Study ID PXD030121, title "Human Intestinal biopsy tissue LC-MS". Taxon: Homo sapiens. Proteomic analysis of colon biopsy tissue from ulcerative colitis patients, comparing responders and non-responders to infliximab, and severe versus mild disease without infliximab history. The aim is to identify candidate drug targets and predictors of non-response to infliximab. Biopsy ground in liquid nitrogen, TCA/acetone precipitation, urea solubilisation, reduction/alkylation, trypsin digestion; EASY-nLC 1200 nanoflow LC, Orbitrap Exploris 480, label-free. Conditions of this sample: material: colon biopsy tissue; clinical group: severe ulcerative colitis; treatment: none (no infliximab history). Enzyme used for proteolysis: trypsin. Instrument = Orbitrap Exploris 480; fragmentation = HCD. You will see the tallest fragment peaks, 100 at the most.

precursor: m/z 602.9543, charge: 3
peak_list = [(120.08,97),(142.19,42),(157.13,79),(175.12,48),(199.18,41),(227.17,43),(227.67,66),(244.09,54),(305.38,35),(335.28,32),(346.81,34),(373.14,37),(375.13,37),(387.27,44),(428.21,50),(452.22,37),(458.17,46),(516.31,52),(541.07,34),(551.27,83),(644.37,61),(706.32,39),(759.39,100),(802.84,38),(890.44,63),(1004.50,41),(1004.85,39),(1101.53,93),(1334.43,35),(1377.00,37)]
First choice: AIQDMFPNMDQEVIR, 99%
Mods: none | Formula: C77H123N21O25S2 | Theoretical neutral mass: 1805.8440 Da | Precursor mass error: -1.6 ppm | Protein match: Toll-interacting protein (TOLLIP, Q9H0E2) | Position in protein: 236-250 | Protein's organism: Homo sapiens | Observed mass: 1805.841 Da
Fragment annotation: 175.12 = y1, 387.27 = y3, 516.31 = y4, 644.37 = y5, 759.39 = y6, 890.44 = y7, 1004.50 = y8, 1101.53 = y9, 551.27 = y9²⁺, 428.21 = b4, 706.32 = b6, 157.13 = a2, 244.09 = internal-QD, 373.14 = internal-DQE, 375.13 = internal-QDM, 120.08 = immonium F